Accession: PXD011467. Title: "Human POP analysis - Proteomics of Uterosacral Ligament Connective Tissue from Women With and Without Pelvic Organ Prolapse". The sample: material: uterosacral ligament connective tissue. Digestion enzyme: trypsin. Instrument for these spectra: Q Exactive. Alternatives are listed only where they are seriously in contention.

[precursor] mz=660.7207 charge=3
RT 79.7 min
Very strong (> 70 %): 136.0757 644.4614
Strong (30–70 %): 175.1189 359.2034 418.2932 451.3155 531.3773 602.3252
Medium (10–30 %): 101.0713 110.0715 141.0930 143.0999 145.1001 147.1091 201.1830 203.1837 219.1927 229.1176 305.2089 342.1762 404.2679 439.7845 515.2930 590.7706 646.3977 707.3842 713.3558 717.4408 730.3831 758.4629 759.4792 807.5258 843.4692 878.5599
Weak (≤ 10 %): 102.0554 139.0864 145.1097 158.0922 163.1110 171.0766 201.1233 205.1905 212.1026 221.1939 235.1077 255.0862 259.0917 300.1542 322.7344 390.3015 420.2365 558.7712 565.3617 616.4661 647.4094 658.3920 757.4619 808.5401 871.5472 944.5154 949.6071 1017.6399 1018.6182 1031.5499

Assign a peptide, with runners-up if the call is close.
[iTRAQ8plex]-LLIYAASTLQSGVPSR (prob. 0.99)

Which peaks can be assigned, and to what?
ion	m/z
Q immonium	101.07
Y immonium	136.08
y1-NH3	158.09
y1	175.12
internal YA	235.11
y3-NH3	342.18
y3	359.20
a1	390.30
b1	418.29
y5	515.29
b2	531.38
y6	602.33
a3	616.47
b3	644.46
y7-NH3	713.36
y7	730.38
b4	807.53
y8	843.47
b5	878.56
y9	944.52
b6	949.61
b7-H2O	1018.62
y10	1031.55

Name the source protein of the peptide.
Immunoglobulin kappa variable 1D-8 (IGKV1D-8, A0A087WSZ0), residues 68 to 83; number of other genes with the same peptide: 3.

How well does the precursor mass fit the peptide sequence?
Theory gives m/z 660.7192; the error is then +2.2 ppm.

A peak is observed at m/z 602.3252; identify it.
m/z 602.3252: y6, the last 6 residues (SGVPSR), charge 1+.

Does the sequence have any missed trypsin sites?
There are none.